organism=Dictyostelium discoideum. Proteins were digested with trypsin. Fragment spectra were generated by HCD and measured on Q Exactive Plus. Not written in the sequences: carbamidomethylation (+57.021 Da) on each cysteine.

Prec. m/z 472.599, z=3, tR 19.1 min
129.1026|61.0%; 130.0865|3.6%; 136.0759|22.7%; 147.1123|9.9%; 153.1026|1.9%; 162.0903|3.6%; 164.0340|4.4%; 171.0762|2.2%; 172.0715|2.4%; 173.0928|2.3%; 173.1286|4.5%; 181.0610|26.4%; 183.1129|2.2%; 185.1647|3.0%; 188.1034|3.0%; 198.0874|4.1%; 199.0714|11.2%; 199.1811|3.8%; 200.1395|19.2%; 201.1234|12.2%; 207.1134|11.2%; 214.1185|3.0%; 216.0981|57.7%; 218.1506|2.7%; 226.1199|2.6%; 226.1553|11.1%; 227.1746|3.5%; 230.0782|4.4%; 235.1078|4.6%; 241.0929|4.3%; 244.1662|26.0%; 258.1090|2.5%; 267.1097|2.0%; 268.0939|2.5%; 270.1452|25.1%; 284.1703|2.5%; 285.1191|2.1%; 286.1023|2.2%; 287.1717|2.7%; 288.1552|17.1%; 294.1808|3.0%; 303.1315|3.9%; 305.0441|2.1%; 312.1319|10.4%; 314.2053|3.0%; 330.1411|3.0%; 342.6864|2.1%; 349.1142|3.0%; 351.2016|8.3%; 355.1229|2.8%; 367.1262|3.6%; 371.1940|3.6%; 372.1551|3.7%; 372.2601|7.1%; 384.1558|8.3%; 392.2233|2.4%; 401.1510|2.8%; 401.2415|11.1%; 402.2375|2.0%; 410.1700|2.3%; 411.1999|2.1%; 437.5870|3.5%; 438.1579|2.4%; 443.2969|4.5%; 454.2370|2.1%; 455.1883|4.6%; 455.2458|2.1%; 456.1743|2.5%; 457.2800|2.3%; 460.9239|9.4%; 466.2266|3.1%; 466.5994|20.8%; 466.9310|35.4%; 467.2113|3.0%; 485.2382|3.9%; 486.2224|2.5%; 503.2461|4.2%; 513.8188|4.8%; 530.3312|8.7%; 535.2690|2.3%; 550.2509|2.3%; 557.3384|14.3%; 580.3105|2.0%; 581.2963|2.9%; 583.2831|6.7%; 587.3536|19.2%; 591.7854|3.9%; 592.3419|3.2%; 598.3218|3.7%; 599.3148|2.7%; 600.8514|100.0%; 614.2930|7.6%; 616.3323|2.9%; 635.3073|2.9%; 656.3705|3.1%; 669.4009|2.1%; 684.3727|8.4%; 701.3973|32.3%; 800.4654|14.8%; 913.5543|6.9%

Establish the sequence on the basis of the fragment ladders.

The precursor at m/z 472.599 with charge 3+ has a neutral mass of 1414.775 Da.

We read the y series from the C-terminus, starting from water plus a proton (19.018):
y1 147.1123: +128.0945 = K
y2 244.1662: +97.0539 = P
y3 372.2601: +128.0939 = K
y4 443.2969: +71.0368 = A
y5 530.3312: +87.0343 = S
y6 587.3536: +57.0224 = G
y7 701.3973: +114.0437 = N
y8 800.4654: +99.0681 = V
y9 913.5543: +113.0889 = L/I
MH+ exceeds the last y ion by 502.23, corresponding to unidentified residues

We read the b series from the N-terminus, starting from a proton (1.007):
b2 216.0981: +215.0908 = possibly N + T, or Q + S (order not shown)
b3 303.1315: +87.0334 = S
b5 503.2461: +200.1146 = possibly L/I + S, or T + V (order not shown)
b6 616.3323: +113.0862 = L/I

Sequence with mass gaps: (215.0908 Da)S(200.1146 Da)LVNGSAKPK. Each L may be isoleucine.

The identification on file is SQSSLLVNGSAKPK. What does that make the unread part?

215.0908 Da is SQ, whose residues add up to 215.091.
200.1146 Da is SL, whose residues add up to 200.116.
Calculated mass 1414.778 Da; observed 1414.775 Da.

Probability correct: 99%
Fragment matches:
ion	m/z
y1-H2O	129.1026
y1-NH3	130.0865
y1	147.1123
int(NG)	172.0715
int(SL-CO)	173.1286
int(SL-H2O)	183.1129
a2	188.1034
b2-H2O	198.0874
b2-NH3	199.0714
int(LL-CO)	199.1811
int(AK)	200.1395
int(SL)	201.1234
int(VN)	214.1185
b2	216.0981
y2-H2O	226.1553
int(LL)	227.1746
y2	244.1662
int(SSL-H2O)	270.1452
b3-H2O	285.1191
b3-NH3	286.1023
int(SAK)	287.1717
int(SSL)	288.1552
y6²⁺	294.1808
b3	303.1315
int(NGSA)	330.1411
y7-NH3²⁺	342.6864
y7²⁺	351.2016
b4-H2O	372.1551
y3	372.2601
y8-NH3²⁺	392.2233
int(SSLL)	401.2415
y4	443.2969
y9²⁺	457.2800
prec-H2O³⁺	466.5994
prec-NH3³⁺	466.9310
b5-H2O	485.2382
b5-NH3	486.2224
b5	503.2461
y10²⁺	513.8188
y5	530.3312
y11²⁺	557.3384
y6	587.3536
y12-NH3²⁺	592.3419
b6-H2O	598.3218
b6-NH3	599.3148
y12²⁺	600.8514
b6	616.3323
y13-NH3²⁺	656.3705
y7-NH3	684.3727
y7	701.3973
y8	800.4654
y9	913.5543